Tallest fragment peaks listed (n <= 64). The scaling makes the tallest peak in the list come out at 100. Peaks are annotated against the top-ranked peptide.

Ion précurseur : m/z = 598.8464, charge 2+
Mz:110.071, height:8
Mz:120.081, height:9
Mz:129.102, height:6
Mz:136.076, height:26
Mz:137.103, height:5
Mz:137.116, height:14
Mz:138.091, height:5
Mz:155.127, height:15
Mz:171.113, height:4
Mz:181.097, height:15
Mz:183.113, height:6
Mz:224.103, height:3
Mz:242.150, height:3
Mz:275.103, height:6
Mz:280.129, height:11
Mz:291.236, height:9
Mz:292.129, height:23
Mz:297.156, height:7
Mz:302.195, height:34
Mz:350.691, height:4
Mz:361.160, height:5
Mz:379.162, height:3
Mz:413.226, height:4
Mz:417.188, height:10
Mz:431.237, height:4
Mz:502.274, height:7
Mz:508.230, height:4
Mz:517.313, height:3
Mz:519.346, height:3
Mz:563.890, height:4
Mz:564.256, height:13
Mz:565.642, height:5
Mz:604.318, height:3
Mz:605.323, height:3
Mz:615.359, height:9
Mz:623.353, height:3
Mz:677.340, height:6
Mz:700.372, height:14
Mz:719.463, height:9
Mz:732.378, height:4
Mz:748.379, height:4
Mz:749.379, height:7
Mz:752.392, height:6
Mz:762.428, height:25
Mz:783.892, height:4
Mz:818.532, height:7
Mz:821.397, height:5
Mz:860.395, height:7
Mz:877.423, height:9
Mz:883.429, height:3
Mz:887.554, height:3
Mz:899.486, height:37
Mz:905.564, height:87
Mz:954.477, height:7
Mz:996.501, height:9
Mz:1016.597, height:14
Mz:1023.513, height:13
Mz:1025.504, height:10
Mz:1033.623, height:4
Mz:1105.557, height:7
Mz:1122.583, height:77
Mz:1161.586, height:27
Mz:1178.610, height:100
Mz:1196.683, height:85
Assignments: 155.127: y1 +K[Label:13C(6)15N(2)]; 291.236: y2 +K[Label:13C(6)15N(2)]; 519.346: y4 +LD; 719.463: y6 +SL; 818.532: y7 +V; 905.564: y8 +S; 1033.623: y9 +Q; 517.313: y9²⁺; 292.129: b2 +YQ; 379.162: b3 +S; 137.116: y1-H2O; 887.554: y8-H2O; 1016.597: y9-NH3; 275.103: b2-NH3; 1196.683: p; 136.076: imm. Y
Match: YQSVSLLDK[Label:13C(6)15N(2)]K[Label:13C(6)15N(2)] (almost certain, 99%)
Molecular formula: C41[13C]12H89N9[15N]4O17 | Calculated mass: 1195.6783 Da | Mass error: -0.1 ppm | Share of listed intensity explained: 35% | From protein: Leucyl-cystinyl aminopeptidase (LNPEP, Q9UIQ6) | Location: 668-677 | Order not fixed by the main ion series: S5-L6, L7-D8

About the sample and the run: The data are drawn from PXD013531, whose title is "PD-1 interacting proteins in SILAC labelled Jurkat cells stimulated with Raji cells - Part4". The sample analysed here came from Homo sapiens. Jurkat-PD-1-OST cells mixed with SILAC heavy (Lys8/Arg10) Raji cells plus SEE, lysed in n-dodecyl-β-maltoside, Strep-Tactin affinity purification, trypsin digestion; Orbitrap Fusion Lumos HCD data-dependent acquisition. Sample details: strain: Jurkat T cells with heavy-labelled Raji B cells; material: PD-1-OST affinity-purified complexes from cell lysate; extract: Strep-Tactin affinity purification. Digestion: trypsin. Spectra from Orbitrap Fusion Lumos. Peaks come from MaxQuant's processed lists, in which most multiply charged fragments are given as 1+.